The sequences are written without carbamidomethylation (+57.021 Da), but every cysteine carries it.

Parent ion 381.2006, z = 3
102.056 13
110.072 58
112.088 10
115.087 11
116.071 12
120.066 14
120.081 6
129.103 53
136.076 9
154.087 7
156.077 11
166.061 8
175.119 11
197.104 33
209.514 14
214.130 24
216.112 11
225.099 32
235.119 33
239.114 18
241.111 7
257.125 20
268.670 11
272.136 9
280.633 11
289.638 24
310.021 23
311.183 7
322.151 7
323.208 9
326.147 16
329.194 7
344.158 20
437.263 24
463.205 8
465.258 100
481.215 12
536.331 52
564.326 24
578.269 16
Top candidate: GRPPGVPHSHT 0.99
Share of listed intensity explained: 73%
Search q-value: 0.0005
Neutral mass: 1140.580 Da
Specificity: one end was not made by the enzyme
Annotation:
  120.066 y1+
  257.125 y2+
  344.158 y3+
  481.215 y4+
  241.111 y4++
  578.269 y5+
  289.638 y5++
  214.130 b2+
  311.183 b3+
  465.258 b5+
  564.326 b6+
  102.056 y1-H2O+
  239.114 y2-H2O+
  326.147 y3-H2O+
  463.205 y4-H2O+
  280.633 y5-H2O++
  197.104 b2-NH3+
  437.263 a5+
  536.331 a6+
  225.099 int. HS
  235.119 int. PH
  322.151 int. PHS
  110.072 immonium H
  112.088 immonium R-NH3

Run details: Sampled organism(s): Macrostomum lignano. Sample details: strain: DV1; material: tail tissue; extract: deglycosylated. Cleaved with Lys-N. Instrument: Q Exactive (fragmentation by HCD).